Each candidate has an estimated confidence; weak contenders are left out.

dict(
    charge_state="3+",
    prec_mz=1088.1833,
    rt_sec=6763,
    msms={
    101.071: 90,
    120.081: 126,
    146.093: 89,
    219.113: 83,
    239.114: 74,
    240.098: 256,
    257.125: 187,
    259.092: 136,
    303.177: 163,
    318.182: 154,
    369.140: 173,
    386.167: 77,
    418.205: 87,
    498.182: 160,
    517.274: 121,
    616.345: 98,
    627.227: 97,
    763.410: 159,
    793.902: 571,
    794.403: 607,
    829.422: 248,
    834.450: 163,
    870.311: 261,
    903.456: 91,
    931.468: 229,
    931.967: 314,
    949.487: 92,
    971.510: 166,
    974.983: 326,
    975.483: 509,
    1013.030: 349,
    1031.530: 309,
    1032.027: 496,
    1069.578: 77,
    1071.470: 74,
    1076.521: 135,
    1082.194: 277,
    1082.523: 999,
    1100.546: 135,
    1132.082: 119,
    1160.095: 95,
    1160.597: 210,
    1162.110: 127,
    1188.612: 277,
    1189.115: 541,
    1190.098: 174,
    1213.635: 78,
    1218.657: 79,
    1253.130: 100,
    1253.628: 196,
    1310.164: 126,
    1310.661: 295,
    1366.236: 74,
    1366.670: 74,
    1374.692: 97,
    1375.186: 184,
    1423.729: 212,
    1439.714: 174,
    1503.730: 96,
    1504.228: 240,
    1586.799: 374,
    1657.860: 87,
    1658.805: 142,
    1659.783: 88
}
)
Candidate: QQEEENEGGSILSGFAPEFLEHAFVVDRQ, probability 0.99
Intensity explained: 81%; Cleavages seen: 20 of 28; Observed mass: 3261.528 Da; Termini: one end was not made by the enzyme
Peak identities: [(101.071, "a1"), (120.081, "imm(F)"), (219.113, "internal-FA"), (239.114, "b2-H2O"), (240.098, "b2-NH3"), (257.125, "b2"), (259.092, "internal-EE"), (303.177, "y2"), (318.182, "internal-AFV"), (369.140, "b3-NH3"), (386.167, "b3"), (418.205, "y3"), (498.182, "b4-NH3"), (517.274, "y4"), (616.345, "y5"), (627.227, "b5-NH3"), (763.410, "y6"), (793.902, "y13++"), (794.403, "y13++ M+1"), (829.422, "y14++"), (834.450, "y7"), (870.311, "b7-NH3"), (931.468, "y16++"), (931.967, "y16++ M+1"), (971.510, "y8"), (974.983, "y17++"), (975.483, "y17++ M+1"), (1031.530, "y18++"), (1032.027, "y18++ M+1"), (1082.194, "precursor-H2O+++"), (1082.523, "precursor-NH3+++"), (1100.546, "y9"), (1160.095, "y21++"), (1160.597, "y21++ M+1"), (1188.612, "y22++"), (1189.115, "y22++ M+1"), (1213.635, "y10"), (1253.130, "y23++"), (1253.628, "y23++ M+1"), (1310.164, "y24++"), (1310.661, "y24++ M+1"), (1503.730, "y27++"), (1504.228, "y27++ M+1"), (1586.799, "y13"), (1657.860, "y14")]

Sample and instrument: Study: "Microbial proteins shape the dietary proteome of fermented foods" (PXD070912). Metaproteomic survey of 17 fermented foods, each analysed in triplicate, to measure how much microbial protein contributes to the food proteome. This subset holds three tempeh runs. Sample conditions: material: tempeh; extract: SDS lysate, S-Trap tryptic peptides. The peptides result from digestion with trypsin. MS instrument: Orbitrap Exploris 480 | fragmentation: HCD.